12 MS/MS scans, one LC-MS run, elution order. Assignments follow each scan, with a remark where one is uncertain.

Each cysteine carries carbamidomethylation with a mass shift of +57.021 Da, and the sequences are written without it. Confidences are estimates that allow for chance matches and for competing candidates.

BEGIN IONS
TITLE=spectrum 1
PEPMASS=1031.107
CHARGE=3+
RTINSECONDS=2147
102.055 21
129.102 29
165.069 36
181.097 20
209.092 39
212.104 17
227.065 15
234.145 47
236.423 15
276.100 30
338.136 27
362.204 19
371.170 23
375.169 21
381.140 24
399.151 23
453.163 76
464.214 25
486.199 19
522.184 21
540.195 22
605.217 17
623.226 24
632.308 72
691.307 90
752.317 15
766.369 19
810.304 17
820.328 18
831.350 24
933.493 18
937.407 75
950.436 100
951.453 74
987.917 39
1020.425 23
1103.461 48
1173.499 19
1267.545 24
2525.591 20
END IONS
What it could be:
- EPEDSTSN(+0.98)QQTPDSIDKDGPEEPCAESK	uncertain, 55%
- EPEDSTSNQQTPDSIDKDGPEEPCAESK selected as M+1	outside chance, 10%
- EPEDSTSNQQ(+0.98)TPDSIDKDGPEEPCAESK	outside chance, 10%
- EPEDSTSNQ(+0.98)QTPDSIDKDGPEEPCAESK	outside chance, 10%
Protein: Neurabin-1 (PPP1R9A, Q9ULJ8)
Taxon: Homo sapiens
What each peak is, assuming the first: 234.15 (y2+); 691.31 (y6+); 1103.46 (y10+); 987.92 (y18++); 1173.50 (y21++); 1267.55 (y23++); 937.41 (b17++); 129.10 (y1-H2O+); 209.09 (b2-H2O+); 338.14 (b3-H2O+); 453.16 (b4-H2O+); 540.20 (b5-H2O+); 102.06 (a1+); 399.15 (internal-DGPE)

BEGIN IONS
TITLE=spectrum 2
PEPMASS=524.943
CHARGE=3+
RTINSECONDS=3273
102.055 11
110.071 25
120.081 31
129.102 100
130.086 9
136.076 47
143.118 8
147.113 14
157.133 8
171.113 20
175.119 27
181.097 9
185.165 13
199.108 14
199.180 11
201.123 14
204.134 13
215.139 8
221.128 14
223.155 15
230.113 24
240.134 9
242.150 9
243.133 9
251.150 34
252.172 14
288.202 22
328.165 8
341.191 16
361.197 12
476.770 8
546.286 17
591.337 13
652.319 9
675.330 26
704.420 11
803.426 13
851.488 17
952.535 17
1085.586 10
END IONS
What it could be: unknown

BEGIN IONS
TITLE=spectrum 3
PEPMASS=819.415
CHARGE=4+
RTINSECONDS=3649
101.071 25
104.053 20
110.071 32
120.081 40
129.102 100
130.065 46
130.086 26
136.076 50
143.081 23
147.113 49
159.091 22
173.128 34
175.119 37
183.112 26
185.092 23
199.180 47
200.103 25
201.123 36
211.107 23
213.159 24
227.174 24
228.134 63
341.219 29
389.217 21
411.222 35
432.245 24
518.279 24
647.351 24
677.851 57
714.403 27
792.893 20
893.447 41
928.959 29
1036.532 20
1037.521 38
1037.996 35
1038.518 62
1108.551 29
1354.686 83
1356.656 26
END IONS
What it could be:
- LNSEGKLEQTVSMATTTQPMTQHLHVTYK selected as M+1	probable, 90%
Backbone bonds with an ion: 8 of 28
Protein: Peroxynitrite isomerase THAP4 (THAP4, Q8WY91)
Taxon: Homo sapiens
What each peak is: 147.11 (y1+); 411.22 (y3+); 647.35 (y5+); 1354.69 (y11+); 677.85 (y11++); 893.45 (y15++); 928.96 (y16++); 1038.00 (y18++); 228.13 (b2+); 129.10 (y1-H2O+); 130.09 (y1-NH3+); 211.11 (b2-NH3+); 101.07 (imm Q); 104.05 (imm M); 110.07 (imm H); 136.08 (imm Y)

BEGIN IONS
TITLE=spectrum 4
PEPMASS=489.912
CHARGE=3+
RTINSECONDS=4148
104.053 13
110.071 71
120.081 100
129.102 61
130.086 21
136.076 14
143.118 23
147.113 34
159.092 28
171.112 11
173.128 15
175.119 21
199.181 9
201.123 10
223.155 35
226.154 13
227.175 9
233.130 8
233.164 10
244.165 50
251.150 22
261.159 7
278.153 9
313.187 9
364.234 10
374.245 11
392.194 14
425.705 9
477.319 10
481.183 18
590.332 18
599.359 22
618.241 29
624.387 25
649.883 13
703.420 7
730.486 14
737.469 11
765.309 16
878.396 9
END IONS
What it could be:
- (+27.99)-EWHHFLVVNMK	probable, 85%
Backbone bonds with an ion: 7 of 10
Protein: Phosphatidylethanolamine-binding protein 1 (PEBP1, P30086)
Taxon: Homo sapiens
What each peak is: 147.11 (y1+); 278.15 (y2+); 392.19 (y3+); 590.33 (y5+); 703.42 (y6+); 481.18 (b3+); 618.24 (b4+); 765.31 (b5+); 878.40 (b6+); 129.10 (y1-H2O+); 130.09 (y1-NH3+); 233.16 (internal-FL-CO); 261.16 (internal-FL); 313.19 (internal-VVN); 104.05 (imm M); 110.07 (imm H); 120.08 (imm F); 159.09 (imm W)

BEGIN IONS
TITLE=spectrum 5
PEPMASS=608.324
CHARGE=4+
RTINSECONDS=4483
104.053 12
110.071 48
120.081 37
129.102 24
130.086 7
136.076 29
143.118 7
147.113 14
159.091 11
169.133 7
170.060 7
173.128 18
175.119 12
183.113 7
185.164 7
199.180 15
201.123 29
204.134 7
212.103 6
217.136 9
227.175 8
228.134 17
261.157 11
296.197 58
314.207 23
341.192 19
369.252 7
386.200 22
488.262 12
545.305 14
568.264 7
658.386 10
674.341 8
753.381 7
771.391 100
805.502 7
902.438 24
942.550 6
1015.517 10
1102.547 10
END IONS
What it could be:
- HIMQHIEAAPDIMHYALLGLR selected as M+1	outside chance, 25%
What each peak is: 175.12 (y1+); 805.50 (y7+); 942.55 (y8+); 1015.52 (y18-H2O++); 104.05 (imm M); 110.07 (imm H); 136.08 (imm Y)

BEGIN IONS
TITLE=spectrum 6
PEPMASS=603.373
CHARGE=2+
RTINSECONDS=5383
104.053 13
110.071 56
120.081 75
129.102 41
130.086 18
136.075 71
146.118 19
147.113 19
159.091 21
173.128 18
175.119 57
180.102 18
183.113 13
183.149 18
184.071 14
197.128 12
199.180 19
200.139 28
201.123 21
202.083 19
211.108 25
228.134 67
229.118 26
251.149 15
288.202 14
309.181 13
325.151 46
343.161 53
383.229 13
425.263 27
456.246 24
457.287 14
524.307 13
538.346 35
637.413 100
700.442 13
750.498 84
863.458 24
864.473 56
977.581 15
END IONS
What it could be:
- (+27.99)-ISNLIVLHLR	probable, 85%
Backbone bonds with an ion: 8 of 9
Protein: DNA replication licensing factor MCM6 (MCM6, Q14566)
Taxon: Homo sapiens
What each peak is: 175.12 (y1+); 288.20 (y2+); 425.26 (y3+); 538.35 (y4+); 637.41 (y5+); 750.50 (y6+); 229.12 (b2+); 343.16 (b3+); 456.25 (b4+); 211.11 (b2-H2O+); 325.15 (b3-H2O+); 201.12 (a2+); 184.07 (internal-SN-H2O); 200.14 (internal-NL-CO); 202.08 (internal-SN); 228.13 (internal-NL); 251.15 (internal-LH); 110.07 (imm H)

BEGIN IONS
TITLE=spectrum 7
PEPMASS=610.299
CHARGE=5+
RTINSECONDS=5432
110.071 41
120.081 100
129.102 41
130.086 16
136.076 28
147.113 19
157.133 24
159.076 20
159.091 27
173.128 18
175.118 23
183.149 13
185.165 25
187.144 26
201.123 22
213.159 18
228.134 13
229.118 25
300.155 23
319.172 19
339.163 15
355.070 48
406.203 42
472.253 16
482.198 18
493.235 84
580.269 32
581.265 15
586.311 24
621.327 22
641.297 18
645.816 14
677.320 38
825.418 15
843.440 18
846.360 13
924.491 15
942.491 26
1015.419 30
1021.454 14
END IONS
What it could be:
- KHEFLTSVLDALSTDMVHAASDPSSSSGR selected as M+2	probable, 90%
Backbone bonds with an ion: 11 of 28
Protein: SPARC-related modular calcium-binding protein 2 (SMOC2, Q9H3U7)
Taxon: Homo sapiens
What each peak is: 175.12 (y1+); 319.17 (y3+); 406.20 (y4+); 493.24 (y5+); 580.27 (y6+); 677.32 (y7+); 339.16 (y7++); 1021.45 (y11+); 846.36 (y17++); 843.44 (b7+); 942.49 (b8+); 621.33 (b11++); 825.42 (b7-H2O+); 924.49 (b8-H2O+); 159.08 (internal-AS); 173.13 (internal-LS-CO); 185.17 (internal-VL-CO); 201.12 (internal-LS); 213.16 (internal-VL); 229.12 (internal-LD); 300.16 (internal-LDA); 110.07 (imm H); 120.08 (imm F)

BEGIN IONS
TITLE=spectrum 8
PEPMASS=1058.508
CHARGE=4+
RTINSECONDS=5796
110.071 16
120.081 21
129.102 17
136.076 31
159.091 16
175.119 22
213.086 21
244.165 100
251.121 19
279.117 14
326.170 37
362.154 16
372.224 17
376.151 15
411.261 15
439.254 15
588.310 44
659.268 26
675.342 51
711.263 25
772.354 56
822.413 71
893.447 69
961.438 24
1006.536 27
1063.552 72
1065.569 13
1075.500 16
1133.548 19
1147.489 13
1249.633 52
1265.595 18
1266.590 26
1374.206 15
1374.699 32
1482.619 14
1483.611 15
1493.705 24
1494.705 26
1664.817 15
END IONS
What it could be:
- IPDLSMDPYDGYDPSVLSHVLEGHGDAVWGLAFSPTSQR selected as M+2	probable, 90%
Backbone bonds with an ion: 13 of 38
Protein: Striatin-4 (STRN4, Q9NRL3)
Taxon: Homo sapiens
What each peak is: 175.12 (y1+); 588.31 (y5+); 675.34 (y6+); 822.41 (y7+); 893.45 (y8+); 1006.54 (y9+); 1063.55 (y10+); 1249.63 (y11+); 1374.21 (y26++); 326.17 (b3+); 439.25 (b4+); 772.35 (b7+); 1147.49 (b10+); 1482.62 (b13+); 411.26 (a4+); 213.09 (internal-PD); 376.15 (internal-DPY); 659.27 (internal-PDLSMD); 711.26 (internal-PYDGYD); 110.07 (imm H); 120.08 (imm F); 136.08 (imm Y); 159.09 (imm W); 1374.70 (y26++ iso1); 1483.61 (b13+ iso1)

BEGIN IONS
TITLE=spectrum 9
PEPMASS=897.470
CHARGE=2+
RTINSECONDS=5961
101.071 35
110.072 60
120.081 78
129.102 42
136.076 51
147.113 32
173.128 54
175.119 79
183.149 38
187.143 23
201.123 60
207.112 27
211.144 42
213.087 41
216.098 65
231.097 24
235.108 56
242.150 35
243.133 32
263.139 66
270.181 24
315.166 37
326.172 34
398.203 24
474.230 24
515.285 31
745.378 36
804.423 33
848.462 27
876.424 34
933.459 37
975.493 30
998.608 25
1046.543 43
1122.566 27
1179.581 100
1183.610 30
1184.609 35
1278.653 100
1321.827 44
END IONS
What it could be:
- TVTNVVGFVMGLTSPDR selected as M+1	secure, 99%
Backbone bonds with an ion: 9 of 16
Protein: Inactive N-acetylated-alpha-linked acidic dipeptidase-like protein 2 (NAALADL2, Q58DX5)
Taxon: Homo sapiens
What each peak is: 175.12 (y1+); 474.23 (y4+); 745.38 (y7+); 876.42 (y8+); 975.49 (y9+); 1122.57 (y10+); 1179.58 (y11+); 1278.65 (y12+); 201.12 (b2+); 515.29 (b5+); 398.20 (b4-H2O+); 173.13 (a2+); 315.17 (internal-VTN); 120.08 (imm F)

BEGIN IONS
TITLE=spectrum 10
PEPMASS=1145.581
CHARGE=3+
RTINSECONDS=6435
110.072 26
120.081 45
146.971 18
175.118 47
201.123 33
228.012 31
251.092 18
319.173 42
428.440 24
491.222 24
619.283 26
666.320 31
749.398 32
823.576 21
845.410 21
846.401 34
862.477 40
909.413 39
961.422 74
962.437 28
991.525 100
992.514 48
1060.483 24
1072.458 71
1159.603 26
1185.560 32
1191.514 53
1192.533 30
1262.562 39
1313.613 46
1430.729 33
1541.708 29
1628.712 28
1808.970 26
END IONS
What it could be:
- HADGLALALEPALASPAGAANFLAMVDNLQGDSGR selected as M+1	probable, 85%
Backbone bonds with an ion: 12 of 34
Protein: Beta-secretase 2 (BACE2, Q9Y5Z0)
Taxon: Homo sapiens
What each peak is: 175.12 (y1+); 319.17 (y3+); 491.22 (y5+); 619.28 (y6+); 846.40 (y8+); 961.42 (y9+); 1060.48 (y10+); 1262.56 (y12+); 749.40 (b8+); 862.48 (b9+); 991.53 (b10+); 1159.60 (b12+); 845.41 (y16-H2O++); 110.07 (imm H); 120.08 (imm F)

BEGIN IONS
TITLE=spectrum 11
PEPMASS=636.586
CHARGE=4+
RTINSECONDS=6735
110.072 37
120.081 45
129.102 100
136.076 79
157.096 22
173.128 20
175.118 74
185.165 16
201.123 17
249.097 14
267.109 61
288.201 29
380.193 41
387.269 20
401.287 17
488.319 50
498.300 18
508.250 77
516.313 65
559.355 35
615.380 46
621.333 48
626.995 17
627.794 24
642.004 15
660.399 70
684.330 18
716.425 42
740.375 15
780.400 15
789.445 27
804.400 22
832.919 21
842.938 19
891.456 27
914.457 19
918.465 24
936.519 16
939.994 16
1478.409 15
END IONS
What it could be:
- S(+79.97)HIQIPPGLTELLQGYTVEVLR	probable, 85%
Backbone bonds with an ion: 9 of 21
Protein: cAMP-dependent protein kinase type II-alpha regulatory subunit (PRKAR2A, P13861)
Taxon: Homo sapiens
What each peak is: 175.12 (y1+); 288.20 (y2+); 387.27 (y3+); 516.31 (y4+); 615.38 (y5+); 716.43 (y6+); 936.52 (y8+); 740.38 (b13++); 804.40 (b14++); 832.92 (b15++); 914.46 (b16++); 498.30 (y4-H2O+); 110.07 (imm H); 136.08 (imm Y)

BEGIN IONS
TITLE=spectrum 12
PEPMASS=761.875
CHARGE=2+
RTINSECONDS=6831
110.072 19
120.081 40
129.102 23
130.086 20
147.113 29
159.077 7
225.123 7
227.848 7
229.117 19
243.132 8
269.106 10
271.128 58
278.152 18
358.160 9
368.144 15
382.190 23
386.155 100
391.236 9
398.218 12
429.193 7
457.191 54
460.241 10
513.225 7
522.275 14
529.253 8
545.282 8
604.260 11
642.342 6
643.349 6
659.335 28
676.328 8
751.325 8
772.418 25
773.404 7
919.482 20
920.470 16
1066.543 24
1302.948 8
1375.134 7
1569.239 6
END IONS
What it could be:
- (+27.99)-ELDAFFLHMLMK	probable, 85%
Backbone bonds with an ion: 10 of 11
Protein: Secretagogin (SCGN, O76038)
Taxon: Homo sapiens
What each peak is: 147.11 (y1+); 278.15 (y2+); 391.24 (y3+); 522.28 (y4+); 659.34 (y5+); 772.42 (y6+); 919.48 (y7+); 460.24 (y7++); 1066.54 (y8+); 271.13 (b2+); 386.16 (b3+); 457.19 (b4+); 604.26 (b5+); 751.33 (b6+); 129.10 (y1-H2O+); 130.09 (y1-NH3+); 368.14 (b3-H2O+); 243.13 (a2+); 358.16 (a3+); 229.12 (internal-LD); 269.11 (internal-HM); 382.19 (internal-LHM); 398.22 (internal-FLH); 529.25 (internal-FLHM); 545.28 (internal-FFLH); 110.07 (imm H); 120.08 (imm F)

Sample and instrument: Organism: Homo sapiens. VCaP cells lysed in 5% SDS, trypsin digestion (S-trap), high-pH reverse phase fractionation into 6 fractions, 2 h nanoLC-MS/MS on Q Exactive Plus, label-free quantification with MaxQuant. Recorded for this sample: strain: VCaP; material: prostate cancer cell line. The protease here was trypsin. Mass spectrometer: Q Exactive Plus. Fragmentation method: HCD.